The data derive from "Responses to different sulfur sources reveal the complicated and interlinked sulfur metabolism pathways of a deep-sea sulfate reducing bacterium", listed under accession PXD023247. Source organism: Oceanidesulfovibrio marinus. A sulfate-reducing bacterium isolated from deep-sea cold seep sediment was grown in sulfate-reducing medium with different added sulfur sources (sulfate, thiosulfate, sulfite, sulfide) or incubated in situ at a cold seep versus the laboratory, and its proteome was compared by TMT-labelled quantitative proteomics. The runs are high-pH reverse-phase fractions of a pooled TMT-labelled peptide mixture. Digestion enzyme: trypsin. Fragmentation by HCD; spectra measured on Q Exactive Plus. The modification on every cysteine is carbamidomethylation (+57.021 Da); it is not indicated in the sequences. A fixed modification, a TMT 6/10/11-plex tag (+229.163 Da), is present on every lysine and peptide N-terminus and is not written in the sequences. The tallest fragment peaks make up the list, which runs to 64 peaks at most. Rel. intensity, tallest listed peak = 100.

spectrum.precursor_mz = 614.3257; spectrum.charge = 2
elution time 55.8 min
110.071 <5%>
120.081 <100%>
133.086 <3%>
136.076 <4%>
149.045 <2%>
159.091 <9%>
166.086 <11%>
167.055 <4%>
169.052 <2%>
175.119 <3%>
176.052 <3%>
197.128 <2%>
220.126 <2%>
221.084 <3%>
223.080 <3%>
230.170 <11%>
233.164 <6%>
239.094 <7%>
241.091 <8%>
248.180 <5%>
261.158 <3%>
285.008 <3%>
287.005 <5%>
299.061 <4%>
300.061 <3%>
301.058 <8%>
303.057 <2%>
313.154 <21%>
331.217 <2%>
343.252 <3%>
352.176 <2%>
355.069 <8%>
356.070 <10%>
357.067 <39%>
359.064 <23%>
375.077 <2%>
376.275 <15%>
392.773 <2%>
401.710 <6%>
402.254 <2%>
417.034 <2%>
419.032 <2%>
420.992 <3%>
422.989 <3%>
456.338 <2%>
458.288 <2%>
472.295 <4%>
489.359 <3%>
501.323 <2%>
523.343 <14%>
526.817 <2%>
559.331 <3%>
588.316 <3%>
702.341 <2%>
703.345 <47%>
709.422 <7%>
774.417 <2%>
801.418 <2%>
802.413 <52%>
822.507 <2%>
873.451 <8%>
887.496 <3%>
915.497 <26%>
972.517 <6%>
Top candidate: TAGEDVLFF
P(correct): 0.99
Modified residues: only the fixed ones; Share of listed intensity explained: 52%; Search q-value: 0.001; Precursor neutral mass: 1226.637 Da; Cleavage: one end was not made by the enzyme
Fragment annotation:
ion	m/z
F immonium	120.081
y1	166.086
tag ion	230.170
int(LF-CO)	233.164
int(LF)	261.158
y2	313.154
b1	331.217
b2	402.254
b4	588.316
b5	703.345
a6	774.417
b6	802.413
a7	887.496
b7	915.497